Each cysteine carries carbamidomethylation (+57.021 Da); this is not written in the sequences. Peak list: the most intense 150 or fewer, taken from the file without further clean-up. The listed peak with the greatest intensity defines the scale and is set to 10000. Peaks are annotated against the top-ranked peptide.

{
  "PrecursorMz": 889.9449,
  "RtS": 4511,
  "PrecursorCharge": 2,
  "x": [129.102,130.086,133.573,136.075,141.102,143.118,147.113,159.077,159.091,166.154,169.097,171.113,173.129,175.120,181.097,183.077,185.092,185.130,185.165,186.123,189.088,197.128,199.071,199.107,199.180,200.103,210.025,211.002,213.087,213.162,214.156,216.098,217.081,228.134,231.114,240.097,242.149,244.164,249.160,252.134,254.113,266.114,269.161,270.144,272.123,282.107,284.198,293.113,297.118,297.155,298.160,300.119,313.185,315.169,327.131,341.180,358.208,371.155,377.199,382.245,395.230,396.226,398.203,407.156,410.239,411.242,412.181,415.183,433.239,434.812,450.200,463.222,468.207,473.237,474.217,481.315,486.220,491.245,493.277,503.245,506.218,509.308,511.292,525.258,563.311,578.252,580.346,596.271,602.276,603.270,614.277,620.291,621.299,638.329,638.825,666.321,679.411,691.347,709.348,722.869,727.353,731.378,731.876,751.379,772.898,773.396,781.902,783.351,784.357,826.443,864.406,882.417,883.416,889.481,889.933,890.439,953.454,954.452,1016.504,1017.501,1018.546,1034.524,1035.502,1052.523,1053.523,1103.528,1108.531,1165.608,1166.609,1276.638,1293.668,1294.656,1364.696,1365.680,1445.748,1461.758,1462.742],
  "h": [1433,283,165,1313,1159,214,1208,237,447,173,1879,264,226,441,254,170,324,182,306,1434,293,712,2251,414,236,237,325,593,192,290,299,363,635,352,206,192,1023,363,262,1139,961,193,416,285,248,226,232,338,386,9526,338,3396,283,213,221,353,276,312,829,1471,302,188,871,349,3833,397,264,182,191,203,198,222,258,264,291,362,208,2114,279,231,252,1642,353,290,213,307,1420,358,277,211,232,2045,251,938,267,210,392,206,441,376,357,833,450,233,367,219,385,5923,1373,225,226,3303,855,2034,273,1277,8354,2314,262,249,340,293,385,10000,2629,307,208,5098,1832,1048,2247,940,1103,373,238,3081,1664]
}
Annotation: 147.113 (y1 +K); 377.199 (y3 +TE); 491.245 (y4 +N); 620.291 (y5 +E); 783.351 (y6 +Y); 882.417 (y7 +V); 953.454 (y8 +A); 1052.523 (y9 +V); 1165.608 (y10 +I); 1293.668 (y11 +Q); 1364.696 (y12 +A); 1461.758 (y13 +P); 731.378 (y13 2+); 781.902 (y14 2+ +T); 217.081 (b2 +DT); 415.183 (b4 +TP); 486.220 (b5 +A); 614.277 (b6 +Q); 727.353 (b7 +I); 826.443 (b8 +V); 129.102 (y1-H2O); 130.086 (y1-NH3); 473.237 (y4-H2O); 474.217 (y4-NH3); 602.276 (y5-H2O); 603.270 (y5-NH3); 864.406 (y7-H2O); 1034.524 (y9-H2O); 1035.502 (y9-NH3); 1276.638 (y11-NH3); 638.329 (y11-H2O 2+); 722.869 (y13-NH3 2+); 772.898 (y14-H2O 2+); 199.071 (b2-H2O); 300.119 (b3-H2O); 468.207 (b5-H2O); 596.271 (b6-H2O); 709.348 (b7-H2O); 189.088 (a2); 141.102 (internal PA-CO); 143.118 (internal VA-CO); 169.097 (internal PA); 171.113 (internal VA); 181.097 (internal TP-H2O); 199.107 (internal TP); 200.103 (internal AQ); 214.156 (internal QI-CO); 216.098 (internal NT); 242.149 (internal QI); 252.134 (internal TPA-H2O); 270.144 (internal TPA); 284.198 (internal IVA); 293.113 (internal YE); 297.155 (internal PAQ); 313.185 (internal AQI); 398.203 (internal TPAQ); 407.156 (internal YEN); 410.239 (internal PAQI); 509.308 (internal PAQIV); 580.346 (internal PAQIVA); 136.075 (Y immonium); 298.160 (internal PAQ isotope); 411.242 (internal PAQI isotope); 621.299 (y5 isotope); 638.825 (y11-H2O 2+ isotope); 731.876 (y13 2+ isotope); 773.396 (y14-H2O 2+ isotope); 784.357 (y6 isotope); 883.416 (y7 isotope); 954.452 (y8 isotope); 1053.523 (y9 isotope); 1166.609 (y10 isotope)
Proposed peptides:
1. DTTPAQIVAVYENTEK	0.99
Modified residues: none | Theoretical neutral mass: 1777.8734 Da | Intensity explained: 79% | Backbone bonds with an ion: 13 of 15 | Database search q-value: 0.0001 | Residues the ladder does not order: D1-T2, T14-E15

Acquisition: The enzyme used for digestion was trypsin. The data come from Q Exactive HF.